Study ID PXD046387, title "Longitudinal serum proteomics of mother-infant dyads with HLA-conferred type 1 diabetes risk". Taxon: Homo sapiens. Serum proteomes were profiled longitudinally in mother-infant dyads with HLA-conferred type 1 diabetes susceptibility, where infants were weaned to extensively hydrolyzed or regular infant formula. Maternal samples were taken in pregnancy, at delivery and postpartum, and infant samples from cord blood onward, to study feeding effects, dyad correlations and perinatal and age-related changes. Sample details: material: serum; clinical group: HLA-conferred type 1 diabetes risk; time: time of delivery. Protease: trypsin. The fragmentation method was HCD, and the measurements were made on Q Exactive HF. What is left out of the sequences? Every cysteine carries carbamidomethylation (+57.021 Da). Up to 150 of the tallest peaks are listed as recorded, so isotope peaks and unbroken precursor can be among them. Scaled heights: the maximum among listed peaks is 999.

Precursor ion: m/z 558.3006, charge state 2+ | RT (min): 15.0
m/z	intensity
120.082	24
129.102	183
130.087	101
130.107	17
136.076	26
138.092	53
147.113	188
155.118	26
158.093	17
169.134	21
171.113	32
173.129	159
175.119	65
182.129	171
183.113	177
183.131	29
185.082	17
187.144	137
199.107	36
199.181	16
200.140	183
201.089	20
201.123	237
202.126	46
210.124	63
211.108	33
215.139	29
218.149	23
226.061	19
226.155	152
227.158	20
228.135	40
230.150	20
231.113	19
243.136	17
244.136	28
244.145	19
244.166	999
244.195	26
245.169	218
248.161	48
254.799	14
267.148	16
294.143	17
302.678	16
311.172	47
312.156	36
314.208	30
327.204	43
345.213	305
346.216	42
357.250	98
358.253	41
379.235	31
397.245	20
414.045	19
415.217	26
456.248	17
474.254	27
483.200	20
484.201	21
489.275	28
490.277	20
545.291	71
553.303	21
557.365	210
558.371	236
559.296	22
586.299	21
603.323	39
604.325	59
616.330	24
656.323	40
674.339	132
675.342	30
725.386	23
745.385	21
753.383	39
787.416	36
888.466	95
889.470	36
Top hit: QVTIEAEPTK, 0.99
Mods: none
Matched intensity: 33%
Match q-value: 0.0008
Neutral mass: 1114.587 Da
Matched peaks:
* 129.102 = y1-H2O
* 130.087 = y1-NH3
* 130.107 = y1-H2O 13C
* 147.113 = y1
* 200.140 = a2
* 210.124 = b2-H2O
* 211.108 = b2-NH3
* 228.135 = b2
* 230.150 = y2-H2O
* 248.161 = y2
* 311.172 = b3-H2O
* 312.156 = b3-NH3
* 314.208 = int. VTI
* 327.204 = y3-H2O
* 345.213 = y3
* 346.216 = y3 13C
* 415.217 = int. TIEA
* 456.248 = y4-H2O
* 474.254 = y4
* 545.291 = y5
* 553.303 = b5-H2O
* 656.323 = y6-H2O
* 674.339 = y6
* 675.342 = y6 13C
* 753.383 = b7-H2O
* 787.416 = y7
* 888.466 = y8
* 889.470 = y8 13C